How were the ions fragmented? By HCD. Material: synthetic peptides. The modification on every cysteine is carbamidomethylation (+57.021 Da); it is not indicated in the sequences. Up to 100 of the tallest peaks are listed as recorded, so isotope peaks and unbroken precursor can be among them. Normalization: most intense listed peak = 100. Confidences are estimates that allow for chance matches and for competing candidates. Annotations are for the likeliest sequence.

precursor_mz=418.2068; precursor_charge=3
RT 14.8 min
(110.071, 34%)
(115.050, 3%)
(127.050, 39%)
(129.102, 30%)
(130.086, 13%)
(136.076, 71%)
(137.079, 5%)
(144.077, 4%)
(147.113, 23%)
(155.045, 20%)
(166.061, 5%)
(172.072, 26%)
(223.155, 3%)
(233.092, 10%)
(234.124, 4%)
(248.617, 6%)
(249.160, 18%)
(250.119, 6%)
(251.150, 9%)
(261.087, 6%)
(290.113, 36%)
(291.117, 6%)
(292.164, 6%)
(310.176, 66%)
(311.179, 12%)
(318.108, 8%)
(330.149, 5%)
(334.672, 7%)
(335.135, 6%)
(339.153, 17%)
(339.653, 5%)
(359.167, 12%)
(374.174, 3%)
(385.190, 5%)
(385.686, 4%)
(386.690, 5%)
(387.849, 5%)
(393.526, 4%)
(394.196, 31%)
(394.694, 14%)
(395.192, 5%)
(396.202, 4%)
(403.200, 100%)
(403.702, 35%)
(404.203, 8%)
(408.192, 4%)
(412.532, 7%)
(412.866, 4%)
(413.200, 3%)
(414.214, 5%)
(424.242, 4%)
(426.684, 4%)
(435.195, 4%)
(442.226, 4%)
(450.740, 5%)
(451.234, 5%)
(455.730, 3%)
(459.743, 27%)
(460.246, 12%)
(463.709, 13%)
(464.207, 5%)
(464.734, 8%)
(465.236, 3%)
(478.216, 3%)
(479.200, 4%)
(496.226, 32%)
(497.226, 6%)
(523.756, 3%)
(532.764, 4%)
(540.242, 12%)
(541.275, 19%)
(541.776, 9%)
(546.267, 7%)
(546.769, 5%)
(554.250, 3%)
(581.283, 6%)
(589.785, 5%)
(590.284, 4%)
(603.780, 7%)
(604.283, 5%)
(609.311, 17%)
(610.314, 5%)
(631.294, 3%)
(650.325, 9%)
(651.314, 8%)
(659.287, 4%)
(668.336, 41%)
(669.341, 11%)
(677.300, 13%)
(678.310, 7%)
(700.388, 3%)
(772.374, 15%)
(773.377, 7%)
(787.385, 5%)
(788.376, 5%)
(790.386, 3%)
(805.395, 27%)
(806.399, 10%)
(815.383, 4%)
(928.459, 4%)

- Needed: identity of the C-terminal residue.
  The residue is lysine (K).

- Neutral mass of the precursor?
  The expression (m/z − 1.00728) × 3 evaluates to 1251.599 Da.

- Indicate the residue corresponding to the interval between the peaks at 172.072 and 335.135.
  The spacing comes out at 163.063. That corresponds to tyrosine (Y), residue mass 163.063.

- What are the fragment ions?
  {"147.113": "y1 +K", "310.176": "y2 +Y", "668.336": "y5 +SRD", "334.672": "y5²⁺", "805.395": "y6 +H", "403.200": "y6²⁺", "459.743": "y7²⁺ +L", "541.275": "y8²⁺ +Y", "172.072": "b2 +GN", "335.135": "b3 +Y", "129.102": "y1-H2O", "130.086": "y1-NH3", "292.164": "y2-H2O", "650.325": "y5-H2O", "651.314": "y5-NH3", "787.385": "y6-H2O", "788.376": "y6-NH3", "394.196": "y6-H2O²⁺", "450.740": "y7-H2O²⁺", "451.234": "y7-NH3²⁺", "532.764": "y8-NH3²⁺", "589.785": "y9-NH3²⁺", "155.045": "b2-NH3", "318.108": "b3-NH3", "463.709": "b8-NH3²⁺", "144.077": "a2", "412.532": "p-NH3³⁺", "223.155": "LH-CO internal", "251.150": "LH internal", "359.167": "SRD internal", "414.214": "YLH internal", "435.195": "RDY internal", "496.226": "HSRD internal", "110.071": "imm H", "136.076": "imm Y", "137.079": "imm Y M+1", "311.179": "y2 M+1", "394.694": "y6-H2O²⁺ M+1", "395.192": "y6-H2O²⁺ M+2", "403.702": "y6²⁺ M+1", "404.203": "y6²⁺ M+2", "412.866": "p-NH3³⁺ M+1", "413.200": "p-NH3³⁺ M+2", "460.246": "y7²⁺ M+1", "464.207": "b8-NH3²⁺ M+1", "497.226": "HSRD internal M+1", "541.776": "y8²⁺ M+1", "590.284": "y9-NH3²⁺ M+1", "669.341": "y5 M+1", "806.399": "y6 M+1"}

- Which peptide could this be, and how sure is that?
  GNYLHSRDYK (near certain, 99%)

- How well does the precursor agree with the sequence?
  A theoretical m/z of 418.2072 puts the error at -0.8 ppm.

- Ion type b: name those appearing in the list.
  b2 and b3.